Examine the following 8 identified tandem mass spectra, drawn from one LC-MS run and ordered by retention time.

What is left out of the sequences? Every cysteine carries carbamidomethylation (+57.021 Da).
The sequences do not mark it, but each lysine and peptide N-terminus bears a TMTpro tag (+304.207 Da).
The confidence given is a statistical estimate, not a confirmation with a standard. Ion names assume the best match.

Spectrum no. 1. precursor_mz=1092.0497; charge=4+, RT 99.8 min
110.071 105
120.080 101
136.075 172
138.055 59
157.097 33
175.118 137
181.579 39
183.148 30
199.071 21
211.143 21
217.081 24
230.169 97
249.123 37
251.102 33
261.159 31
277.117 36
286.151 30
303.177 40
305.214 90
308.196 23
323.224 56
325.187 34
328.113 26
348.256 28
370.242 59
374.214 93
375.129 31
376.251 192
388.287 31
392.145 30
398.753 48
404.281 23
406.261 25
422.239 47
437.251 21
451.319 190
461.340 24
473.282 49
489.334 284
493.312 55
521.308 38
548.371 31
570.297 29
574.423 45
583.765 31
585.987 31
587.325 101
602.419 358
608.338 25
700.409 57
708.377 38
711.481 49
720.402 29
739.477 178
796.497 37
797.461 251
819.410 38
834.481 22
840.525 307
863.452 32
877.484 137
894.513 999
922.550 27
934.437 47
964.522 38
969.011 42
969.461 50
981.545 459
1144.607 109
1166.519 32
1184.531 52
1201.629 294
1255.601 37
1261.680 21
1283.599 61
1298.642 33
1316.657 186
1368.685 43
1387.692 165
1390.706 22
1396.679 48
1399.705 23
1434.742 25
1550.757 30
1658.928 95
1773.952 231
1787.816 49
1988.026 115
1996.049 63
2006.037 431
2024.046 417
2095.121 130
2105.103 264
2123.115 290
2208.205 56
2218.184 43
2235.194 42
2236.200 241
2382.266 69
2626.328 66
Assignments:
* 894.513 = y(8)
* 981.545 = y(9)
* 2006.037 = b(15)-H2O
* 2024.046 = b(15)
* 602.419 = b(3)
* 840.525 = b(5)
* 1201.629 = y(11)
* 2123.115 = b(16)
* 489.334 = b(2)
* 2105.103 = b(16)-H2O
* 797.461 = y(7)
* 2236.200 = b(17)
* 1773.952 = b(13)
* 376.251 = b(1)
* 1316.657 = y(12)
* 739.477 = b(4)
* 136.075 = Imm-Y
* 1387.692 = y(13)
* 877.484 = y(8)-NH3
* 175.118 = y(1)
* 2095.121 = a(16)
* 1144.607 = y(10)
* 110.071 = Imm-H
* 587.325 = y(5)
* 120.080 = Imm-F
* 1658.928 = b(12)
* 374.214 = y(3)
* 305.214 = intact tag
* 1996.049 = a(15)
* 370.242 = b(4) 2+
* 700.409 = y(6)
* 2208.205 = a(17)
* 711.481 = a(4)
* 473.282 = y(4)
* 422.239 = int PPLN
* 574.423 = a(3)
* 2218.184 = b(17)-H2O
* 969.011 = b(14) 2+
* 303.177 = y(2)
* 521.308 = int PPLNV
* 964.522 = y(9)-NH3
* 708.377 = b(16) 3+
* 249.123 = int FE-CO
* 277.117 = int FE
* 325.187 = int PLN
* 251.102 = int YS
* 1298.642 = y(12)-H2O
* 261.159 = int LF
* 183.148 = int PL-CO
* 286.151 = y(2)-NH3
* 1550.757 = y(14)
* 392.145 = int FED
* 570.297 = y(5)-NH3
* 348.256 = a(1)
* 217.081 = int DT
* 461.340 = a(2)
* 1399.705 = b(22)-NH3 2+
* 308.196 = int PPL
* 211.143 = int PL
* 199.071 = int DT-H2O
Proposed peptides: {"ALIHTPPQRPQDDYSVLFEDTSYADGYSPPLNVAQR": "99%"}

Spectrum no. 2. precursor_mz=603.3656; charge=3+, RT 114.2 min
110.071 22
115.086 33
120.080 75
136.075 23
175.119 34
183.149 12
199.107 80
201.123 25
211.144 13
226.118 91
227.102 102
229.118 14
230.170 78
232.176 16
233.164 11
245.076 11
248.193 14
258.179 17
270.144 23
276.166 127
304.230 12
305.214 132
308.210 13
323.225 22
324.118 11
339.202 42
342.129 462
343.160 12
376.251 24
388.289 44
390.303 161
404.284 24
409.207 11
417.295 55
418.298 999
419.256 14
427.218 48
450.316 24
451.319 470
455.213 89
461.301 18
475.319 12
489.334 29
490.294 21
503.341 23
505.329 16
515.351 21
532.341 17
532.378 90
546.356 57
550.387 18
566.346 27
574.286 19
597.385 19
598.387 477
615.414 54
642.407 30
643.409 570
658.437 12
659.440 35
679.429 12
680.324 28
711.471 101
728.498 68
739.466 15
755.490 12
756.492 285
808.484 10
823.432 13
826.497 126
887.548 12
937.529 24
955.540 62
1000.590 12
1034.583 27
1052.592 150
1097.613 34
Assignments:
* 418.298 = b(1)
* 643.409 = b(3)
* 598.387 = y(2)
* 451.319 = y(1)
* 342.129 = int PED
* 756.492 = b(4)
* 390.303 = a(1)
* 1052.592 = y(6)
* 305.214 = intact tag
* 826.497 = y(4)
* 227.102 = int PE
* 711.471 = y(3)
* 226.118 = int PQ
* 455.213 = int LPED
* 199.107 = int PE-CO
* 120.080 = Imm-F
* 728.498 = a(4)
* 955.540 = y(5)
* 615.414 = a(3)
* 339.202 = int PQL
* 1097.613 = b(7)
* 680.324 = int PQLPED
* 1034.583 = y(6)-H2O
* 201.123 = int DL-CO
* 937.529 = y(5)-H2O
* 515.351 = b(2)
* 739.466 = b(4)-NH3
* 229.118 = int DL
* 211.144 = int LP
* 183.149 = int LP-CO
* 245.076 = int ED
* 324.118 = int PED-H2O
* 808.484 = y(4)-H2O
Proposed peptides: {"IPQLPEDLFK": "99%"}

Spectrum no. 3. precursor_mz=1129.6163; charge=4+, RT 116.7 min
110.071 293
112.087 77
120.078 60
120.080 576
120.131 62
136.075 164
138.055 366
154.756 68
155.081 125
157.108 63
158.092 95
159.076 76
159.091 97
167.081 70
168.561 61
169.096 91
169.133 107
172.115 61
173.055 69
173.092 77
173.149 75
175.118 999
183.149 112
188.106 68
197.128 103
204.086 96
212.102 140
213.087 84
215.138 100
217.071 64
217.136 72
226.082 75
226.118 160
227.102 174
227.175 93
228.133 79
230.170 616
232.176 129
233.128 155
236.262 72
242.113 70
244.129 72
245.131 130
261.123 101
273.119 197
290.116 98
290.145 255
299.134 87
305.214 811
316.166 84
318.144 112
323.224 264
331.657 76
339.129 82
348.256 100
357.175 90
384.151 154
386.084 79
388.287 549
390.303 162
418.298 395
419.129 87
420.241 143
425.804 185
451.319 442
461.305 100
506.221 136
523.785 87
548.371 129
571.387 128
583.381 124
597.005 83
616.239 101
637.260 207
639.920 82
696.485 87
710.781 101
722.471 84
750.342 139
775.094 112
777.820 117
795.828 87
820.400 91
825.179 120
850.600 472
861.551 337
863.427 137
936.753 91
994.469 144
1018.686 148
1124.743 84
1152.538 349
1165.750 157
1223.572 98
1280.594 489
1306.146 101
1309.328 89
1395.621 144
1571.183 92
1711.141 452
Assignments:
* 175.118 = y(1)
* 305.214 = intact tag
* 120.080 = Imm-F
* 1280.594 = y(12)
* 850.600 = b(2)
* 1711.141 = b(7)
* 418.298 = b(1)
* 1152.538 = y(10)
* 861.551 = int PAFIK
* 290.145 = y(2)
* 637.260 = y(5)
* 273.119 = y(2)-NH3
* 425.804 = b(2) 2+
* 136.075 = Imm-Y
* 390.303 = a(1)
* 226.118 = int TAA-H2O
* 1165.750 = b(5)
* 1018.686 = b(4)
* 994.469 = y(8)
* 1395.621 = y(13)
* 750.342 = y(6)
* 863.427 = y(7)
* 506.221 = y(4)
* 583.381 = b(5) 2+
* 318.144 = int PYG
* 290.116 = int SAM
* 1223.572 = y(11)
* 158.092 = y(1)-NH3
* 316.166 = int PAF
* 639.920 = b(6) 2+
* 112.087 = Imm-R-NH3
* 244.129 = int TAA
* 157.108 = y(1)-H2O
Proposed peptides: {"LKPAFIKPYGTVTAANSSFLTDGASAMLIMSEDR": "99%"}

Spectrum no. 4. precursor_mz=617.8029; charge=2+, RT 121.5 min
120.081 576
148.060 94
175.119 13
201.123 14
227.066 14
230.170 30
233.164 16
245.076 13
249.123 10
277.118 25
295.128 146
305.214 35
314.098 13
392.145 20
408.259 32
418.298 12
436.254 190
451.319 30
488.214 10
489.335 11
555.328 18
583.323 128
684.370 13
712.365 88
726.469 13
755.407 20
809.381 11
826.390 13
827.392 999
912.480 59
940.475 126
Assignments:
* 827.392 = b(4)
* 120.081 = Imm-F
* 436.254 = b(1)
* 295.128 = y(2)
* 583.323 = b(2)
* 940.475 = b(5)
* 148.060 = y(1)
* 712.365 = b(3)
* 912.480 = a(5)
* 305.214 = intact tag
* 408.259 = a(1)
* 277.118 = y(2)-H2O
* 392.145 = int FED
* 555.328 = a(2)
* 227.066 = int ED-H2O
* 245.076 = int ED
* 684.370 = a(3)
* 809.381 = b(4)-H2O
Proposed peptides: {"MFEDLFE": "99%"}

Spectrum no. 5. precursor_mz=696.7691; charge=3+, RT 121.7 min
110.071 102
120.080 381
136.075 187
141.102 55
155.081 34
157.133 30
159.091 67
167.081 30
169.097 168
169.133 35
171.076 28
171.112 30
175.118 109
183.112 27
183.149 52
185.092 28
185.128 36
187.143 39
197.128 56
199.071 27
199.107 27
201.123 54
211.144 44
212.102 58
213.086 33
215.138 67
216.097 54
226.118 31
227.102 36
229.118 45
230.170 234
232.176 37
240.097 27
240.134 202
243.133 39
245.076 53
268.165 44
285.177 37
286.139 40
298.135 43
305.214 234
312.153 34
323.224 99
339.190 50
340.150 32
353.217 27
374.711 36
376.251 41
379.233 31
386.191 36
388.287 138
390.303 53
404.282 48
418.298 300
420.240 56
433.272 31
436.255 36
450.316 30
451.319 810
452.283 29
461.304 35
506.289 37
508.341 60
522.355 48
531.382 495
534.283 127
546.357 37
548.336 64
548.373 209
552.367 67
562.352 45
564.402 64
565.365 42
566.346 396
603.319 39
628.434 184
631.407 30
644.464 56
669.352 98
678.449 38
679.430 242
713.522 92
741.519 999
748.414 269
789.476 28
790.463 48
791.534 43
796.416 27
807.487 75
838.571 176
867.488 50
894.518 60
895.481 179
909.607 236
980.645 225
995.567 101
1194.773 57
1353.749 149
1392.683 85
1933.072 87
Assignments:
* 741.519 = b(4)
* 451.319 = y(1)
* 531.382 = b(2)
* 566.346 = y(2)
* 418.298 = b(1)
* 679.430 = y(3)
* 909.607 = b(6)
* 305.214 = intact tag
* 980.645 = b(7)
* 240.134 = int PAA
* 628.434 = b(3)
* 838.571 = b(5)
* 169.097 = int PA
* 995.567 = y(6)
* 713.522 = a(4)
* 807.487 = y(4)
* 215.138 = int IT
* 548.336 = y(2)-H2O
* 894.518 = y(5)
* 1194.773 = b(9)
* 197.128 = int IT-H2O
* 141.102 = int PA-CO
* 216.097 = int SQ
* 201.123 = int LD-CO
* 390.303 = a(1)
* 183.149 = int LP-CO
* 790.463 = y(4)-NH3
* 229.118 = int LD
* 211.144 = int LP
* 187.143 = int IT-CO
* 185.128 = int AI
* 379.233 = int PLPA
* 157.133 = int AI-CO
* 789.476 = y(4)-H2O
* 353.217 = int LPAA
Proposed peptides: {"LLPLPAAITSQLDK": "99%"}

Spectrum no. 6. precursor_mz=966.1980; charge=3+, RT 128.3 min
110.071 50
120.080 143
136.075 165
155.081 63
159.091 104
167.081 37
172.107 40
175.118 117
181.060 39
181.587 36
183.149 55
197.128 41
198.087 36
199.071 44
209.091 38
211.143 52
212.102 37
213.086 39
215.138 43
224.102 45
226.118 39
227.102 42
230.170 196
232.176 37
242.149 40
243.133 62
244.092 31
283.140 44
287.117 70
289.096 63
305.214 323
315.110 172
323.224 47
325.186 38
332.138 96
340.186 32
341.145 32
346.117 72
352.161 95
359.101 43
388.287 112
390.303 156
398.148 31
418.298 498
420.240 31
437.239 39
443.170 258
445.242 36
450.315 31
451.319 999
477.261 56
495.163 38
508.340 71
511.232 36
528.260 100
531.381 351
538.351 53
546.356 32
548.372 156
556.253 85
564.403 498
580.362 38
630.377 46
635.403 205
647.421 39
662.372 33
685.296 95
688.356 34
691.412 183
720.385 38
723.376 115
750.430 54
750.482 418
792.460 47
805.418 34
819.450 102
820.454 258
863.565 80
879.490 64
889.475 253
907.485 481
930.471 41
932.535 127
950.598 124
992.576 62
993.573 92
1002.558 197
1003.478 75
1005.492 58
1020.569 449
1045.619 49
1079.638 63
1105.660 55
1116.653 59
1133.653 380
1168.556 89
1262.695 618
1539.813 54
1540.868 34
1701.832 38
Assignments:
* 451.319 = y(1)
* 1262.695 = b(8)
* 418.298 = b(1)
* 564.403 = y(2)
* 907.485 = b(5)
* 1020.569 = b(6)
* 750.482 = y(3)
* 1133.653 = b(7)
* 531.381 = b(2)
* 305.214 = intact tag
* 443.170 = int PGCQ
* 820.454 = b(4)
* 889.475 = b(5)-H2O
* 1002.558 = b(6)-H2O
* 691.412 = b(3)
* 315.110 = int PGC
* 390.303 = a(1)
* 950.598 = y(5)
* 159.091 = Imm-W
* 685.296 = int PGCQLE
* 556.253 = int PGCQL
* 863.565 = y(4)
* 346.117 = int GCQ
* 879.490 = a(5)
* 289.096 = int CQ
* 1079.638 = y(6)
* 155.081 = int PG
* 243.133 = int LE
* 992.576 = a(6)
* 1105.660 = a(7)
* 792.460 = a(4)
* 215.138 = int LE-CO
* 227.102 = int EP
* 242.149 = int QL
* 209.091 = int EP-H2O
* 340.186 = int LEP
Proposed peptides: {"LLCESLLEPGCQLESLWIK": "99%"}

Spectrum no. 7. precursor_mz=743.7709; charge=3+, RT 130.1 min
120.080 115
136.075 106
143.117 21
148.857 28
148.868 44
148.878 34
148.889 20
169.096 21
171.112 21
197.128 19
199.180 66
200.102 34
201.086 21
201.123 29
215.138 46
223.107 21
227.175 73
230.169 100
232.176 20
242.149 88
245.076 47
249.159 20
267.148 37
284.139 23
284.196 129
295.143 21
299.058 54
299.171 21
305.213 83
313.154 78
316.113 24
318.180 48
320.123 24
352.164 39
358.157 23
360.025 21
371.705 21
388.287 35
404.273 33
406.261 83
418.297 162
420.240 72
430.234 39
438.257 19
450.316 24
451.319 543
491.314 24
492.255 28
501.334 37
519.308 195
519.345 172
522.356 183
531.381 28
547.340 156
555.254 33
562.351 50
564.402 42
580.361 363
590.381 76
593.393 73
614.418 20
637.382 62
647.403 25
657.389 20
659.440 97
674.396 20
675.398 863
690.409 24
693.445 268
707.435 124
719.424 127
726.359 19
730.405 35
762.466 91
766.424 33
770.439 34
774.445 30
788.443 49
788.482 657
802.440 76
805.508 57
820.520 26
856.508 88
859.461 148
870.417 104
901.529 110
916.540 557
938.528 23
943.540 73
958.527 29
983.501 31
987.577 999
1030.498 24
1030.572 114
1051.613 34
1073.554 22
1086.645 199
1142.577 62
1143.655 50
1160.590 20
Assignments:
* 987.577 = b(6)
* 675.398 = b(3)
* 788.482 = b(4)
* 916.540 = b(5)
* 451.319 = y(1)
* 580.361 = y(2)
* 693.445 = y(3)
* 1086.645 = b(7)
* 519.345 = a(2)
* 418.297 = b(1)
* 547.340 = b(2)
* 284.196 = int AVL
* 1030.572 = y(6)
* 136.075 = Imm-Y
* 242.149 = int QL
* 856.508 = y(4)
* 305.213 = intact tag
* 943.540 = y(5)
* 420.240 = y(4)-NH3 2+
* 562.351 = y(2)-H2O
* 1143.655 = y(7)
* 200.102 = int QA
* 201.123 = int LS
* 647.403 = a(3)
* 299.171 = int QAV
* 143.117 = int AV-CO
* 171.112 = int AV
* 657.389 = y(9) 2+
Proposed peptides: {"LEQLQAVLSSYLEK": "99%"}

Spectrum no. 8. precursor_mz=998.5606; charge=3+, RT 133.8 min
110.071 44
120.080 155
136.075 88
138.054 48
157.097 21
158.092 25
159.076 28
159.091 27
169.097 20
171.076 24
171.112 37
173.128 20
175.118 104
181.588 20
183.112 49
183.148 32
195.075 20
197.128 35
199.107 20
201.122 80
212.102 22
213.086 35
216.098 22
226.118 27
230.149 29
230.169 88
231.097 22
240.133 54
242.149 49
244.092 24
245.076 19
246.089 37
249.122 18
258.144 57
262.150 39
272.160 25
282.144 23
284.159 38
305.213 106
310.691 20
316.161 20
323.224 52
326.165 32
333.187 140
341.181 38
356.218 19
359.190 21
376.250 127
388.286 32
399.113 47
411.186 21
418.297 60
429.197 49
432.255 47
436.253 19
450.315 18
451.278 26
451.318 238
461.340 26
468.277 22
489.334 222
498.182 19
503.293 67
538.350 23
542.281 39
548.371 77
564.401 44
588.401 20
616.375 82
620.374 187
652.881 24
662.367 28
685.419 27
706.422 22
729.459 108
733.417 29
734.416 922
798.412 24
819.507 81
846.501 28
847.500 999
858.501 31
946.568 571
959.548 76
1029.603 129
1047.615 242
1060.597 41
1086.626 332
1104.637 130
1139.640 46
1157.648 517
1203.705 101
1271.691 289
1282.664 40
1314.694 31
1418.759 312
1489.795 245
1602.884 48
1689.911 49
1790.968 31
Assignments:
* 847.500 = b(5)
* 734.416 = b(4)
* 946.568 = b(6)
* 1157.648 = y(11)
* 1086.626 = b(8)-H2O
* 1418.759 = y(13)
* 1271.691 = y(12)
* 1489.795 = y(14)
* 1047.615 = b(7)
* 489.334 = b(2)
* 620.374 = b(3)
* 120.080 = Imm-F
* 333.187 = y(3)
* 1104.637 = b(8)
* 1029.603 = b(7)-H2O
* 376.250 = b(1)
* 729.459 = y(7)
* 305.213 = intact tag
* 175.118 = y(1)
* 1203.705 = b(9)
* 616.375 = y(6)
* 819.507 = a(5)
* 201.122 = int VT
* 959.548 = y(9)
* 503.293 = y(5)
* 258.144 = int VTG
* 240.133 = int VTG-H2O
* 1689.911 = y(16)
* 183.112 = int VT-H2O
* 242.149 = int AVA
* 429.197 = int PTTE
* 1602.884 = y(15)
* 432.255 = y(4)
* 1139.640 = y(11)-H2O
* 1060.597 = y(10)
* 262.150 = y(2)
* 542.281 = int PTTEI
* 246.089 = int MN
* 171.112 = int AV
* 213.086 = int TE-H2O
* 858.501 = y(8)
* 1790.968 = y(17)
* 159.076 = int TG
* 461.340 = a(2)
* 272.160 = int SLA
* 158.092 = y(1)-NH3
* 231.097 = int TE
* 706.422 = a(4)
* 212.102 = int NP
* 157.097 = int GV
* 359.190 = int TGVT
* 316.161 = y(3)-NH3
* 199.107 = int PT
* 173.128 = int VT-CO
* 356.218 = int EIL
Proposed peptides: {"AIMNLVTGVTSLAFNPTTEILAVASR": "99%"}

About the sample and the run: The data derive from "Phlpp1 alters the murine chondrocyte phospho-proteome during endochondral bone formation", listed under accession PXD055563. Species: Mus musculus. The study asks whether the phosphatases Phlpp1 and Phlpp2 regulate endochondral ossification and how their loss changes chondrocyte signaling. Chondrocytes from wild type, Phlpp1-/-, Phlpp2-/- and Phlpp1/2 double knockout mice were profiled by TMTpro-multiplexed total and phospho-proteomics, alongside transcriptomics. Digestion protease: trypsin. Data were collected on Orbitrap Fusion Lumos.